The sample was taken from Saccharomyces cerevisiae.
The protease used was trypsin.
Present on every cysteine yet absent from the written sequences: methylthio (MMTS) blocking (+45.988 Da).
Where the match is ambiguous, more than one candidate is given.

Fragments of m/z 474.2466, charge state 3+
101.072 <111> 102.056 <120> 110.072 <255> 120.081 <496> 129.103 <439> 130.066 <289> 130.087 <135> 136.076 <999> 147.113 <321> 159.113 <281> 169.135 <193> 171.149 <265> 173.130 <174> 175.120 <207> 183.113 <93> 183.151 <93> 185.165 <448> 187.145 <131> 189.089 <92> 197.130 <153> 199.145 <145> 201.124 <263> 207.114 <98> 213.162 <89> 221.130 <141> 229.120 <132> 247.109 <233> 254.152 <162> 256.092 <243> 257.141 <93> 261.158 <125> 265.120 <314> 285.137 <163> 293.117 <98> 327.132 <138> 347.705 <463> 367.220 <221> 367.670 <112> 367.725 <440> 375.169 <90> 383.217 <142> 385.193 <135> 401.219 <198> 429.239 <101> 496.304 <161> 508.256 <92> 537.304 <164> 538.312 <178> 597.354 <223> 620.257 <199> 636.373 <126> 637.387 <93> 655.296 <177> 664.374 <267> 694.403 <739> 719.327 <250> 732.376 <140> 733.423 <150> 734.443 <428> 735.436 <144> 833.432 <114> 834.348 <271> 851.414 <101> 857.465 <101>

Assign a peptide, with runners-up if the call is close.
EYLSAYPTLAHR 0.99

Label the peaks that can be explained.
y1 (175.120), y3 (383.217), y4 (496.304), y5 (597.354), y6 (694.403), y6^2 (347.705), y7 (857.465), y7^2 (429.239), b2 (293.117), a1 (102.056), a2 (265.120), Imm-H (110.072), Imm-Y (136.076)

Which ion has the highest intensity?
m/z 136.076 is labelled Imm-Y, which refers to the immonium ion of tyrosine.

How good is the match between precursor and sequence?
The computed m/z is 474.2455; the error is therefore +2.3 ppm.

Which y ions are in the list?
y1, y3, y4, y5, y6 and y7.